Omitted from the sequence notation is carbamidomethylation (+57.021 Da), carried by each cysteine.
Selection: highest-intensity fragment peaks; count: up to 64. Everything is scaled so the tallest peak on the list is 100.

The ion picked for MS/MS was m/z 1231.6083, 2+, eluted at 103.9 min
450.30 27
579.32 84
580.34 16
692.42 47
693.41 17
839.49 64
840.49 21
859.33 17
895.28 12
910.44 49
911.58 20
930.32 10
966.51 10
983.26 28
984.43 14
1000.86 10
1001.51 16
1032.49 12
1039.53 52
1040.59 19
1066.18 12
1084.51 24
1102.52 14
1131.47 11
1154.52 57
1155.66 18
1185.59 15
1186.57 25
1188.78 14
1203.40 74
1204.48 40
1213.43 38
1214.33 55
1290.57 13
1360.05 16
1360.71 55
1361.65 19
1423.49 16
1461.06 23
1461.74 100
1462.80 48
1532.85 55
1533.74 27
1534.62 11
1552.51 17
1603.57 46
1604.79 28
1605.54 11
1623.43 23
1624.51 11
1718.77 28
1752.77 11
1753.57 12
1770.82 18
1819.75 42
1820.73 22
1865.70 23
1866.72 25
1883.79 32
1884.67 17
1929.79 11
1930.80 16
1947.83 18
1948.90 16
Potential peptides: {"ISNSIQTDAATLSDEAFIEQFR[+6.0201]": 0.90}
Precursor mass error: -1.9 ppm
Explained intensity: 36%
Cleavages seen: 8 of 21
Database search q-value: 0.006
Source protein: DNA damage-inducible protein 1 (DDI1, P40087)
Precursor neutral mass: 2461.202 Da
Annotation:
m/z 859.33: b8
m/z 910.44: y16(2+)
m/z 930.32: b9
m/z 1001.51: b10
m/z 1084.51: b11-H2O
m/z 1102.52: b11
m/z 1131.47: y20(2+)
m/z 1360.71: y11
m/z 1361.65: y11 isotope
m/z 1461.74: y12
m/z 1462.80: y12 isotope
m/z 1532.85: y13
m/z 1533.74: y13 isotope
m/z 1603.57: y14
m/z 1718.77: y15
m/z 1819.75: y16
m/z 1820.73: y16 isotope
m/z 1930.80: y17-NH3
m/z 1947.83: y17
m/z 1948.90: y17 isotope

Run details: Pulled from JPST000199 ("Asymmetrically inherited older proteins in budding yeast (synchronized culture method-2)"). The sample was taken from Saccharomyces cerevisiae. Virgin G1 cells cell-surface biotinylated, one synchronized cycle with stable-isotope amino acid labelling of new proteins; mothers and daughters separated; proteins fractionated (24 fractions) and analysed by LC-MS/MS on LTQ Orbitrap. Conditions of this sample: run type: fraction series; material: daughter cells; time: one synchronized cell cycle from virgin G1 cells; fraction: 2. For digestion, trypsin was used. Run on LTQ Orbitrap. Expect fragment mass errors of up to 0.5 m/z.